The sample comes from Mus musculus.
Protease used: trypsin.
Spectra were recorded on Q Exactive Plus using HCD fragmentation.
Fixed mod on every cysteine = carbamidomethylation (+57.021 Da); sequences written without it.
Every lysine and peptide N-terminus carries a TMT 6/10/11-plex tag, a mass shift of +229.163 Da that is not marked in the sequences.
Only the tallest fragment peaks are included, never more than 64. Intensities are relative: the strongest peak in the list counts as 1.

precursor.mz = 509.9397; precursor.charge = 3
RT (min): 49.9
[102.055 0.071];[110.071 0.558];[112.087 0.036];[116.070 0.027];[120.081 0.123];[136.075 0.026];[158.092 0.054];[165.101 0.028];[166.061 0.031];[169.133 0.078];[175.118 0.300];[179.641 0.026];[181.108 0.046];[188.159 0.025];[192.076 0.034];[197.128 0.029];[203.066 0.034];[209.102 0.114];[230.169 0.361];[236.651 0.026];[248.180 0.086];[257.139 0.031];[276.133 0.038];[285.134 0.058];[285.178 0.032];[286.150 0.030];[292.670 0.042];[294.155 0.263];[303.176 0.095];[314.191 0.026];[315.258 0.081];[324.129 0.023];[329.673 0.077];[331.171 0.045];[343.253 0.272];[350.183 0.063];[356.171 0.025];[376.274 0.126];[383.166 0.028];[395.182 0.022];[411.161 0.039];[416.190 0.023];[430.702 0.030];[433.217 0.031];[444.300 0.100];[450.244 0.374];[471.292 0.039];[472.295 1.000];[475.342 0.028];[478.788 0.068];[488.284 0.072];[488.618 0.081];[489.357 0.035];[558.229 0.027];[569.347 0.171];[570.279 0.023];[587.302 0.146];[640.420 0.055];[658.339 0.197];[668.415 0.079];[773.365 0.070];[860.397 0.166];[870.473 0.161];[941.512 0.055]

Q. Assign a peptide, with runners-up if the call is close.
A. LEPVSDAHFQR
Confidence in the match: 99%

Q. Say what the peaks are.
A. imm. E at 102.055; imm. H at 110.071; imm. R-NH3 at 112.087; imm. F at 120.081; y1-NH3 at 158.092; internal PV-CO at 169.133; y1 at 175.118; internal AH-CO at 181.108; internal PV at 197.128; internal SD at 203.066; internal AH at 209.102; cleaved tag at 230.169; internal HF-CO at 257.139; internal FQ at 276.133; internal HF at 285.134; y2-NH3 at 286.150; y4++ at 294.155; y2 at 303.176; a1 at 315.258; internal DAH at 324.129; y5++ at 329.673; b1 at 343.253; internal AHF at 356.171; internal SDAH at 411.161; y7++ at 430.702; y3-NH3 at 433.217; a2 at 444.300; y3 at 450.244; b2 at 472.295; b3 at 569.347; y4-NH3 at 570.279; y4 at 587.302; a4 at 640.420; y5 at 658.339; b4 at 668.415; y6 at 773.365; y7 at 860.397; b6 at 870.473; b7 at 941.512

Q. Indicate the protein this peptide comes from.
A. Nuclear receptor corepressor 1 (Ncor1, Q5RIM6), residues 112 to 122.